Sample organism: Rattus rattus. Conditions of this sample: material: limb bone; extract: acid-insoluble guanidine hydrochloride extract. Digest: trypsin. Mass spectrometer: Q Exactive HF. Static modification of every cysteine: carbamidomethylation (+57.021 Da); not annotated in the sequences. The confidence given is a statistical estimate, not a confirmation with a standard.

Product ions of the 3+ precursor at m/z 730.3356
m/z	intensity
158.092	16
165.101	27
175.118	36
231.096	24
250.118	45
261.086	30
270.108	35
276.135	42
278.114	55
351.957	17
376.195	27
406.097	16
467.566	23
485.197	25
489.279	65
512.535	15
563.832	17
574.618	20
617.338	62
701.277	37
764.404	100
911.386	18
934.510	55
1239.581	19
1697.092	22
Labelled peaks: 175.118 is y1, 376.195 is y3, 489.279 is y4, 617.338 is y5, 764.404 is y6, 934.510 is y8, 278.114 is b2, 158.092 is y1-NH3, 261.086 is b2-NH3, 250.118 is a2, 270.108 is internal PGD, 276.135 is internal FQ, 485.197 is internal PGDQS
Interpretation: NYNPGDQSTDYGIFQINSR
Conf.: 0.90
Other candidates: none close
Modified residues: none; Explained intensity: 70%; Bond coverage: 7 of 18; Stretches of unproven order: N1-Y2, N3-Y11, G12-I13, N17-S18